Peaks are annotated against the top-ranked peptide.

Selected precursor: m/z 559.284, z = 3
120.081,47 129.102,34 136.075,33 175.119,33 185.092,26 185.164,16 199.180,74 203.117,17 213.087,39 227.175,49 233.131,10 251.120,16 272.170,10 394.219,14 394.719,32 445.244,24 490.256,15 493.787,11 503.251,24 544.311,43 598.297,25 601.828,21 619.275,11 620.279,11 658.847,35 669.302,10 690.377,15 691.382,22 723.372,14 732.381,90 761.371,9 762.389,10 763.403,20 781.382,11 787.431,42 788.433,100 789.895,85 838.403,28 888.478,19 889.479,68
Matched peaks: 120.081: imm(F), 175.119: y1, 185.092: a2, 213.087: b2, 493.787: y8^2, 544.311: y9^2, 601.828: y10^2, 658.847: y11^2, 723.372: y12-18^2, 732.381: y12^2, 781.382: y13-17^2, 789.895: y13^2
Suggested sequence: PDFNDTALETQLRR (99%)
Chemical formula: C71H114N22O25 | Calculated mass: 1674.8325 Da | Matched intensity: 38% | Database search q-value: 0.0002 | Neutral mass: 1674.830 Da | Stretches of unproven order: A7-R13

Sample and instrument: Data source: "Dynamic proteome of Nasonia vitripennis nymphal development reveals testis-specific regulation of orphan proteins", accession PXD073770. Sample from Nasonia vitripennis. The protease used was trypsin. Mass spectrometer used: Q Exactive HF.